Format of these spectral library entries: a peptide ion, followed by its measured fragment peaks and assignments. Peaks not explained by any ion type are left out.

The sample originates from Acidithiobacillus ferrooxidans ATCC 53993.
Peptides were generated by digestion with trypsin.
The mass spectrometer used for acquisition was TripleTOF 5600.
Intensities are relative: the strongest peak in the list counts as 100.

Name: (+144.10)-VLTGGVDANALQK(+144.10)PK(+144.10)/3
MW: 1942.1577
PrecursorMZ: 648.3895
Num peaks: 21
216.181 15 a1+
244.178 30 b1+
291.217 46 y1+
313.185 8 ALQ internal
386.248 12 y4-NH3++
388.269 100 y2+
458.306 15 b3+
572.347 40 b5+
643.430 15 y3-NH3+
660.458 28 y3+
671.412 22 b6+
771.484 36 y4-NH3+
786.453 44 b7+
788.510 25 y4+
857.496 33 b8+
901.593 24 y5+
971.518 19 b9+
1042.569 17 b10+
1157.710 13 y8+
1485.869 14 y12+
1586.908 12 y13+
Posterior probability: 0.99

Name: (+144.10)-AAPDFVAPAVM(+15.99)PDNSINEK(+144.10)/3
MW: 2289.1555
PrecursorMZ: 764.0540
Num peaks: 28
145.111 6 whole tag
213.089 8 PD internal
216.150 9 b1+
247.110 3 VM(+15.99) internal
287.186 21 b2+
291.216 19 y1+
327.129 5 PDN internal
360.154 9 PDF internal
402.249 11 y2-H2O+
420.257 10 y2+
499.258 83 b4+
517.267 6 y3-NH3+
534.295 36 y3+
618.332 19 a5+
646.321 100 b5+
717.401 16 y5-NH3+
734.418 13 y5+
745.399 7 b6+
798.418 4 b7-H2O+
816.438 6 b7+
831.421 7 y6-NH3+
946.461 4 y7-NH3+
963.492 9 y7+
984.511 14 b9+
1043.502 10 y8-NH3+
1060.528 57 y8+
1083.578 5 b10+
1207.575 6 y9+
Posterior probability: 0.99

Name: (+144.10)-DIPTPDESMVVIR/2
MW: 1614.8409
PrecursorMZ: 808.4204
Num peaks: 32
175.121 3 y1+
260.138 51 b1+
271.177 1 y2-NH3+
288.205 2 y2+
342.128 4 PDE internal
345.224 11 a2+
373.220 23 b2+
387.270 2 y3+
470.274 2 b3+
486.342 2 y4+
523.266 3 y9++
553.308 3 b4-H2O+
560.196 3 PDESM internal
571.318 5 b4+
617.372 2 y5+
704.405 9 y6+
783.383 1 b6+
815.446 2 y7-H2O+
833.439 27 y7+
912.429 2 b7+
931.465 2 y8-NH3+
948.473 6 y8+
1028.503 1 y9-NH3+
1045.518 39 y9+
1128.543 2 y10-H2O+
1130.515 1 b9+
1146.571 11 y10+
1225.618 9 y11-H2O+
1229.587 1 b10+
1243.619 100 y11+
1356.707 13 y12+
1615.830 18 precursor+
Posterior probability: 0.99

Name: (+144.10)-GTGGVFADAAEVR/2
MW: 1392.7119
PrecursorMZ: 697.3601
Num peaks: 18
120.082 10 F immonium
175.121 9 y1+
202.134 8 b1+
258.108 6 ADA internal
274.190 16 y2+
275.185 6 a2+
303.180 10 b2+
360.208 12 b3+
417.232 24 b4+
516.287 21 b5+
545.303 40 y5+
660.347 8 y6+
731.367 11 y7+
849.432 8 b8+
878.427 30 y8+
920.454 8 b9+
1091.564 11 y11+
1393.719 100 precursor+
Posterior probability: 0.99

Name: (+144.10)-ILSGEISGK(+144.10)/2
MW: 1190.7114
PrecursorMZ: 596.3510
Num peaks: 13
230.198 21 a1+
258.191 38 b1+
291.216 56 y1+
348.237 58 y2+
418.246 17 y3-NH3+
435.269 70 y3+
587.368 13 precursor-H2O++
644.371 18 b5+
677.401 19 y5+
717.386 16 y6-NH3+
734.405 34 y6+
821.438 85 y7+
934.535 100 y8+
Posterior probability: 0.99